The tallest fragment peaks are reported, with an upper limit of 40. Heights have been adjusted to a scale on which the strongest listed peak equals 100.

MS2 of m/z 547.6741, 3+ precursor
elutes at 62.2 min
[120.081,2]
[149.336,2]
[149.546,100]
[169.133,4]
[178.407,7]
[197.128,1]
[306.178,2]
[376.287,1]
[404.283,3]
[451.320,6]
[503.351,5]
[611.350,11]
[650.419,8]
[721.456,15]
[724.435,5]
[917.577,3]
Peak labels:
| m/z | ion |
|---|---|
| 451.320 | y1 |
| 611.350 | y2 |
| 306.178 | y2²⁺ |
| 724.435 | y3 |
| 404.283 | b1 |
| 503.351 | b2 |
| 650.419 | b3 |
| 721.456 | b4 |
| 917.577 | b6 |
| 376.287 | a1 |
| 120.081 | Imm-F |
What it could be:
  [TMTpro]-VVFAPVIC[Carbamidomethyl]K[TMTpro], probability 0.99
Mods: a TMTpro tag on the N-terminus, carbamidomethylation on C8 and a TMTpro tag on K9; Elemental formula: C65[13C]14H131N13[15N]4O17S; Calculated mass: 1639.9981 Da; Error: +1.5 ppm; Matched intensity: 35%; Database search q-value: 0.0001; Protein: Latent-transforming growth factor beta-binding protein 3 (LTBP3, Q9NS15); Residues: 64-72; Species: Homo sapiens; Order taken from the database: P5-V6

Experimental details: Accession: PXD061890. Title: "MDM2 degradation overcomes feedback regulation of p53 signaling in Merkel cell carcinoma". Species of origin: Homo sapiens. Cells lysed in 8 M urea/EPPS, reduced (TCEP), alkylated (iodoacetamide), methanol-chloroform precipitated, trypsin digested, TMT labelled and fractionated; analysed on Orbitrap Fusion Lumos. The sample was digested using trypsin. These are HCD spectra acquired on Orbitrap Fusion Lumos.